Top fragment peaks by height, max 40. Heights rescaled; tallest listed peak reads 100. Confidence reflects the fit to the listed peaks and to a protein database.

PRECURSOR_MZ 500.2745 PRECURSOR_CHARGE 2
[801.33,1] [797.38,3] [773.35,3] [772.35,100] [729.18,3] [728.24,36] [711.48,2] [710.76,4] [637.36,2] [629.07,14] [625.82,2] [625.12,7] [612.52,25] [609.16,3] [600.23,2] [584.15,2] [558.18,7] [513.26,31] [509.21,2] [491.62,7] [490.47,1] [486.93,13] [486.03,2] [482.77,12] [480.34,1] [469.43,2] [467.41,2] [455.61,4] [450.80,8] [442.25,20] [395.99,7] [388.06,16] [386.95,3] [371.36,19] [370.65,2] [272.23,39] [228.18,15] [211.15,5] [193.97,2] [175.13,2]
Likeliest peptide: VQC[Carbamidomethyl]VAAVPR (high, 99%)
Modified residues: carbamidomethylation on C3 | Monoisotopic mass: 998.5331 Da | Precursor error: +1.3 ppm | Bonds covered: 8 of 8 | Precursor neutral mass: 998.534 Da | Order taken from the database: none
Peak assignments: y1 = 175.13 | b2-NH3 = 211.15 | b2 = 228.18 | y2 = 272.23 | y3 = 371.36 | y7++ = 386.95 | b3 = 388.06 | y4 = 442.25 | y8++ = 450.80 | b4 = 486.93 | y5 = 513.26 | b5 = 558.18 | y6 = 612.52 | b6 = 629.07 | b7 = 728.24 | b7 isotope = 729.18 | y7 = 772.35 | y7 isotope = 773.35 | a8 = 797.38

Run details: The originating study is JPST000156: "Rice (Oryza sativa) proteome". Sample species: Oryza sativa. The sample: material: undifferentiated cultured cells; extract: tryptic digest; fraction: SCX fraction 2. Proteins were digested with trypsin. Data were collected on LTQ Orbitrap. Fragment tolerance: 0.5 m/z.